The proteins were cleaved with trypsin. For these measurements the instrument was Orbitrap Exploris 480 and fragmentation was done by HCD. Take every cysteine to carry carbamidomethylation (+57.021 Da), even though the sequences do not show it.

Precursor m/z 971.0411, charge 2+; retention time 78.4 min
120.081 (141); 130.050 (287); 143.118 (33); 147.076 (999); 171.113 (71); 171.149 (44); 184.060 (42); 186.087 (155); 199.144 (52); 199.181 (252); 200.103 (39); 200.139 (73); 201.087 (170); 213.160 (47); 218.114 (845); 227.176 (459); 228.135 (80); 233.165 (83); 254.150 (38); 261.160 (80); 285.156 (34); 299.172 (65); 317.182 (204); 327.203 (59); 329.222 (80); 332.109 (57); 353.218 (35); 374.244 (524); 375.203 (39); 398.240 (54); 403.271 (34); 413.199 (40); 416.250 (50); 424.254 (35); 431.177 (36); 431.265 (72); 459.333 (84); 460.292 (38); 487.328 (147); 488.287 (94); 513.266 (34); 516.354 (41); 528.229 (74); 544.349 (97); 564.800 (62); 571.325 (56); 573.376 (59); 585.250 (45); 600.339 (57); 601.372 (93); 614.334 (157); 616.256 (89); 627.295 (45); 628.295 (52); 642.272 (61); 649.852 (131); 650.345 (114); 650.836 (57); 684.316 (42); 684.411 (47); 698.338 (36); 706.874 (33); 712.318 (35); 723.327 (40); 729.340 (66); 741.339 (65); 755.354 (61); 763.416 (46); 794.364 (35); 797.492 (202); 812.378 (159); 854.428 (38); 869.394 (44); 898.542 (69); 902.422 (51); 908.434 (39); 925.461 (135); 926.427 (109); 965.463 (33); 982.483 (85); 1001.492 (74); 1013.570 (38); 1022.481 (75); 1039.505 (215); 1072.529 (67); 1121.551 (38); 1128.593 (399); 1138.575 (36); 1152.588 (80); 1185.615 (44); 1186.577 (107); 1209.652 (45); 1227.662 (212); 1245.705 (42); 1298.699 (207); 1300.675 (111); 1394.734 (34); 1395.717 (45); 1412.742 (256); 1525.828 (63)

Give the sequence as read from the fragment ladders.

The 2+ precursor ion, m/z 971.0411, has neutral mass 1940.068 Da.

y series from the C-terminal end, starting value H2O + H+ (19.018):
y1 147.076: +128.058 = Q
y2 218.114: +71.038 = A
y3 317.182: +99.068 = V
y4 416.250: +99.068 = V
Interval from the last y ion to the full peptide (MH+): 1524.82 = a gap that this step does not resolve

b ions: N-terminus first, starting mass one proton (1.007):
b2 227.176: +226.169 = possibly L/I + L/I
b3 374.244: +147.068 = F
b4 487.328: +113.084 = L/I
b5 544.349: +57.021 = G
b6 601.372: +57.023 = G
b8 797.492: +196.120 = a mass that would fit P + V
b9 898.542: +101.050 = T
b10 1013.570: +115.028 = D
b11 1128.593: +115.023 = D
b12 1227.662: +99.069 = V
b13 1298.699: +71.037 = A
b14 1412.742: +114.043 = N
b15 1525.828: +113.086 = L/I

Reading, N- to C-terminus: [gap 226.169]FLGG[gap 196.120]TDDVANLVVAQ (unresolved stretches are given as masses). Leu and Ile weigh the same, so both are written L.

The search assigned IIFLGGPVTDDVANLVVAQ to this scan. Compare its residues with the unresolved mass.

Gap 226.169 -> II (226.168)
Gap 196.120 -> PV (196.121)
Total: 1940.062 Da calculated, 1940.068 Da from the precursor.

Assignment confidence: very strong, 99%
Interpreted peaks:
immonium F 120.08
y1-NH3 130.05
LG-CO internal 143.12
y1 147.08
LG internal 171.11
VV-CO internal 171.15
AN internal 186.09
VV internal 199.14
a2 199.18
y2-H2O 200.10
NL-CO internal 200.14
y2-NH3 201.09
LV internal 213.16
y2 218.11
b2 227.18
NL internal 228.14
IF-CO internal 233.17
GPV internal 254.15
IF internal 261.16
VAN internal 285.16
y3-H2O 299.17
y3 317.18
NLV internal 327.20
TDD internal 332.11
b3 374.24
FLGG internal 375.20
y4-H2O 398.24
y4 416.25
VTDD internal 431.18
IFLG internal 431.27
a4 459.33
b4 487.33
a5 516.35
PVTDD internal 528.23
b5 544.35
a6 573.38
b6 601.37
PVTDDV internal 627.30
b8 797.49
b9 898.54
b10 1013.57
b11 1128.59
b12-H2O 1209.65
b12 1227.66
b13 1298.70
b14-H2O 1394.73
b14-NH3 1395.72
b14 1412.74
b15 1525.83